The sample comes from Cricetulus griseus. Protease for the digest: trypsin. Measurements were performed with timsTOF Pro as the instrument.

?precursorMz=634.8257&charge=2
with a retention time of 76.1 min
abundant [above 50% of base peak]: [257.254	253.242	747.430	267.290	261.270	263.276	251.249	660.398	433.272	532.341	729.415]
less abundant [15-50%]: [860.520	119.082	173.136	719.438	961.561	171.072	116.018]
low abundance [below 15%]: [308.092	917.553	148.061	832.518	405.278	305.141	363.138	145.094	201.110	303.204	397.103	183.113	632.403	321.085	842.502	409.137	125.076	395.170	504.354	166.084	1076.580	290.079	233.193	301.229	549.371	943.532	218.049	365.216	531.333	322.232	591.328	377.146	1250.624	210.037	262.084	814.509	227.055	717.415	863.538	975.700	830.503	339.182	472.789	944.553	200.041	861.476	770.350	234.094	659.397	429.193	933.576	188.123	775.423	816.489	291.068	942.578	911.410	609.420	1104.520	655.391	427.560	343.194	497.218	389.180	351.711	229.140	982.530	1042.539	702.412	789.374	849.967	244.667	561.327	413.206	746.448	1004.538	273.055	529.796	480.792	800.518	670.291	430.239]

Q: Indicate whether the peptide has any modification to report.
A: Yes, modified as follows: a TMTpro tag on the N-terminus and carbamidomethylation on C7.

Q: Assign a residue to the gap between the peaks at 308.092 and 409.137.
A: The residue matching the gap of 101.045 is threonine (T), residue mass 101.048.

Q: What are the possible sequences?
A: [+304.2071]-QVQSLTC[+57.0215]E
Confidence: confident
Next best: -

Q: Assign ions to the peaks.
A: 747.430 (b4), 660.398 (b3), 433.272 (b1), 532.341 (b2), 729.415 (b4-H2O), 860.520 (b5), 719.438 (a4), 961.561 (b6), 308.092 (y2), 148.061 (y1), 832.518 (a5), 405.278 (a1), 632.403 (a3), 842.502 (b5-H2O), 409.137 (y3), 290.079 (y2-H2O)

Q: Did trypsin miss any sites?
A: Zero missed sites.